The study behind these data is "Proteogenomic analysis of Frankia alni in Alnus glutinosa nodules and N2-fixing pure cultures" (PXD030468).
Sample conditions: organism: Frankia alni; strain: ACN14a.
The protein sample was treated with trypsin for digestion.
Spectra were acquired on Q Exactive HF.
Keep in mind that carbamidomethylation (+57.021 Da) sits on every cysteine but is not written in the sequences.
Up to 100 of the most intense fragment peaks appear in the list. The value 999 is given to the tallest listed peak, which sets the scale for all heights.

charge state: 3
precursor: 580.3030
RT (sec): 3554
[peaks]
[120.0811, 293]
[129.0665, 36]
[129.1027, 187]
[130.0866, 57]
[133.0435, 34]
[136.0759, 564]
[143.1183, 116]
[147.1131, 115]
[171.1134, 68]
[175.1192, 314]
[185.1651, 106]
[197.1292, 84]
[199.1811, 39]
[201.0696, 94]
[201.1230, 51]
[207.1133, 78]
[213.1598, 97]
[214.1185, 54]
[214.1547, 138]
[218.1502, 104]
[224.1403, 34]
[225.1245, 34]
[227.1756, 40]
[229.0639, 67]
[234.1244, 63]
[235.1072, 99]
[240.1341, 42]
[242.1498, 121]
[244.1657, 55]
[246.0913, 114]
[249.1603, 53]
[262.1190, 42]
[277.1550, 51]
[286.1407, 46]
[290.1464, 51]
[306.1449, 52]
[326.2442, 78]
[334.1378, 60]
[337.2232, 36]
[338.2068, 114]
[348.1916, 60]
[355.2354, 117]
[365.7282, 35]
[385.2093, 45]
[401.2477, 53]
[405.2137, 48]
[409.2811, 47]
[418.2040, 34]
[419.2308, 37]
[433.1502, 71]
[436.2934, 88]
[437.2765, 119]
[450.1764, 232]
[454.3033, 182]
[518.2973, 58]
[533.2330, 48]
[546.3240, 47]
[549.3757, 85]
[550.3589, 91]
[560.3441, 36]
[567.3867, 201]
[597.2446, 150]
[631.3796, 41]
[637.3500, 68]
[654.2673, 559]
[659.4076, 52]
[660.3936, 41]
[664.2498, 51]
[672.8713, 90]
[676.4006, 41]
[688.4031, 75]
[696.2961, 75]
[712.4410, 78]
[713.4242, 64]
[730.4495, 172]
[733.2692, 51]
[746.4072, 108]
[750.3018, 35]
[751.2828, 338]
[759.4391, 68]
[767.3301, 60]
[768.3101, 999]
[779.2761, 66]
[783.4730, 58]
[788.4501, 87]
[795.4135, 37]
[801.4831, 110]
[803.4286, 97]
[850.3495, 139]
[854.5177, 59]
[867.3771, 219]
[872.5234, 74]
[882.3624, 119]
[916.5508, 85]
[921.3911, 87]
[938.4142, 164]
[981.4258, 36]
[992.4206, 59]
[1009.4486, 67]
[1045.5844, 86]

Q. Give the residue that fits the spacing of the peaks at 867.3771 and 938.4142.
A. Delta = 71.0371; match: alanine (A) (residue mass 71.0371).

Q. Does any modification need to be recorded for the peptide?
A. Modifications to report: none.

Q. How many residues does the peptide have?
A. Length: 15 residues.

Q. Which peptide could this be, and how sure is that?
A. QILVIYAAVNGFCDR
ID confidence: 99%

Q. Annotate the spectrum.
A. 768.31 y6+, 136.08 Y immonium, 654.27 y5+, 751.28 y6-NH3+, 175.12 y1+, 120.08 F immonium, 450.18 y3+, 867.38 y7+, 567.39 b5+, 454.30 b4+, 730.45 b6+, 938.41 y8+, 597.24 y4+, 850.35 y7-NH3+, 214.15 a2+, 242.15 b2+, 437.28 b4-NH3+, 355.24 b3+, 143.12 AV-CO internal, 338.21 b3-NH3+, 801.48 b7+, 185.17 LV-CO internal, 235.11 YA internal, 213.16 LV internal, 550.36 b5-NH3+, 436.29 b4-H2O+, 921.39 y8-NH3+, 549.38 b5-H2O+, 712.44 b6-H2O+, 207.11 YA-CO internal, 326.24 ILV internal, 872.52 b8+, 433.15 y3-NH3+, 171.11 AV internal, 1009.45 y9+, 713.42 b6-NH3+, 348.19 IYA internal, 854.52 b8-H2O+, 992.42 y9-NH3+, 783.47 b7-H2O+, 214.12 VN internal, 249.16 IY-CO internal, 306.14 YAA internal, 277.16 IY internal, 290.15 y2+, 405.21 YAAV internal, 227.18 IL internal, 199.18 IL-CO internal, 419.23 IYAA internal, 337.22 b3-H2O+, 750.30 y6-H2O+, 224.14 b2-H2O+, 133.04 C(cam) immonium, 225.12 b2-NH3+

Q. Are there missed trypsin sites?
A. None were missed.

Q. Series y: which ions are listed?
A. y1, y2, y3, y4, y5, y6, y7, y8 and y9.

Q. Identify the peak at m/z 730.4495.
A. Assignment for m/z 730.4495: b6+, i.e. the first 6 residues (QILVIY), charge 1+.